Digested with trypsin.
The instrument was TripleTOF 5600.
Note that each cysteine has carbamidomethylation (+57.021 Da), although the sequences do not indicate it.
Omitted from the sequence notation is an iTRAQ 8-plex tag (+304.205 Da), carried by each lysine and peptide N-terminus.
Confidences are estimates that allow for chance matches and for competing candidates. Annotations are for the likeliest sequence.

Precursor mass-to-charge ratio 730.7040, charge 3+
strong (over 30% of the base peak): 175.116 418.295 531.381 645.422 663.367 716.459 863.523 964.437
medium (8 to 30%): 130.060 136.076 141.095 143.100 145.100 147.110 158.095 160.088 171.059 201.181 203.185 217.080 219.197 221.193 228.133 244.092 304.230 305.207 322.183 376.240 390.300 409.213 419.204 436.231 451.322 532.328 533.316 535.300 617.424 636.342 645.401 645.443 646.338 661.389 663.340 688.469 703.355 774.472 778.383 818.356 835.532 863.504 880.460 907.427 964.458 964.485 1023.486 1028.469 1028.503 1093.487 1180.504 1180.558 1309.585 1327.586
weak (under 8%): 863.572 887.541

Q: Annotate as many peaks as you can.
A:
y1 +R: 175.12
y2 +F: 322.18
y3 +N: 436.23
y4 +V: 535.30
y5 +Q: 663.37
y6 +D: 778.38
y7 +E: 907.43
y8 +G: 964.46
y9 +E: 1093.49
y10 +S: 1180.50
y11 +F: 1327.59
b1 +I: 418.30
b2 +I: 531.38
b3 +N: 645.42
b4 +A: 716.46
b5 +F: 863.52
y1-NH3: 158.10
y3-NH3: 419.20
y5-NH3: 646.34
y11-H2O: 1309.59
a1: 390.30
a3: 617.42
a4: 688.47
a5: 835.53
internal SE: 217.08
internal IN: 228.13
internal DQ: 244.09

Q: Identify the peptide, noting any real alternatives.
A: IINAFFSEGEDQVNFR
Confidence in the match: 0.99
Alternative assignments: nothing close

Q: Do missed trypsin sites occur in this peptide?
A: No, none.

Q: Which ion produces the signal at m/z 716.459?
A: The signal at m/z 716.459 is annotated b4: the first 4 residues (IINA), charge 1+.